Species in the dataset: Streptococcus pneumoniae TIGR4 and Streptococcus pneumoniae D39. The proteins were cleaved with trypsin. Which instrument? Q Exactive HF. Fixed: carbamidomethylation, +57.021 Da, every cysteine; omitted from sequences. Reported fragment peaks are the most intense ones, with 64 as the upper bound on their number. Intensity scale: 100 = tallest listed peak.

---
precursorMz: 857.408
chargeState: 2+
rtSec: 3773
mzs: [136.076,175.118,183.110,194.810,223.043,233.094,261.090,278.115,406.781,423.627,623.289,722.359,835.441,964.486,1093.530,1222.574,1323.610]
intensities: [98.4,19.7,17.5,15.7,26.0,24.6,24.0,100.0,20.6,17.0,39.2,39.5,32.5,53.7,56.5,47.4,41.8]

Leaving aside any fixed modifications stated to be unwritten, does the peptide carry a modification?
None.

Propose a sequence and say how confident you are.
* YNLTEEEIVNNGYR (confidence 99%)

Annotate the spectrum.
y1 at 175.12 | y5 at 623.29 | y6 at 722.36 | y7 at 835.44 | y8 at 964.49 | y9 at 1093.53 | y10 at 1222.57 | y11 at 1323.61 | b2 at 278.12 | b2-NH3 at 261.09 | Y immonium at 136.08

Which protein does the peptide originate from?
Penicillin-binding protein 2a (pbp2a, A0A0H2ZMF9, Streptococcus pneumoniae), residues 321 to 334.

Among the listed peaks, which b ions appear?
b2.